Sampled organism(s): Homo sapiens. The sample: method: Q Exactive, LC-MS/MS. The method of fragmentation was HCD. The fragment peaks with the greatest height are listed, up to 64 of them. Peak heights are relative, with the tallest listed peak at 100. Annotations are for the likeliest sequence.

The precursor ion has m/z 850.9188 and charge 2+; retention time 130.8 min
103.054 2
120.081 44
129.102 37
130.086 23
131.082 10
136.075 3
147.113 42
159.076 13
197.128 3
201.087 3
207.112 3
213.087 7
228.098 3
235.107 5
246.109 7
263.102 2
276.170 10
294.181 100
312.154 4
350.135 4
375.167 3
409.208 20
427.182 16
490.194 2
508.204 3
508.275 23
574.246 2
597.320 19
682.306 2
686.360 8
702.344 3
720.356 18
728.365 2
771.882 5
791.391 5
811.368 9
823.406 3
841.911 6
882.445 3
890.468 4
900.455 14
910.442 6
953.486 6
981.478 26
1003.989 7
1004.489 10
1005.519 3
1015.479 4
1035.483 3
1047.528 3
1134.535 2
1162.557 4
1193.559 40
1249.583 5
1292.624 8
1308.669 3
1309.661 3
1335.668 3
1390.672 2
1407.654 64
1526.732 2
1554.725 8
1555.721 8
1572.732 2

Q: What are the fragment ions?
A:
y1 +K: 147.113
y2 +F: 294.181
y3 +D: 409.208
y4 +V: 508.275
y6 +PD: 720.356
y7 +A: 791.391
y8 +V: 890.468
y10^2 +FR: 597.320
y11 +D: 1308.669
y12^2 +F: 728.365
y13^2 +S: 771.882
b2 +SA: 159.076
b3 +S: 246.109
b5 +FD: 508.204
b7 +FR: 811.368
b8 +V: 910.442
b9 +A: 981.478
b11 +PD: 1193.559
b12 +V: 1292.624
b13 +D: 1407.654
b14 +F: 1554.725
y1-18: 129.102
y1-17: 130.086
y2-18: 276.170
y6-18: 702.344
b3-18: 228.098
b4-18: 375.167
b5-18: 490.194
a2: 131.082
a8: 882.445
a9: 953.486
a14: 1526.732
precursor-18^2: 841.911
SF-28 internal: 207.112
PD internal: 213.087
SF internal: 235.107
FD internal: 263.102
PDV internal: 312.154
SFD internal: 350.135
PDVD internal: 427.182
PDVDF internal: 574.246
F immonium: 120.081
y11 13C: 1309.661
b14 13C: 1555.721

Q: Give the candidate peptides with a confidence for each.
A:
* SASFDFRVAPDVDFK 99%

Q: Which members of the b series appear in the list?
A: b2, b3, b5, b7, b8, b9, b11, b12, b13 and b14.

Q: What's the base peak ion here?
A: m/z 294.181 corresponds to y2, i.e. the last 2 residues (FK), charge 1+.

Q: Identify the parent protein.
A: Aminoacylase-1 (ACY1, Q03154), residues 270 to 284.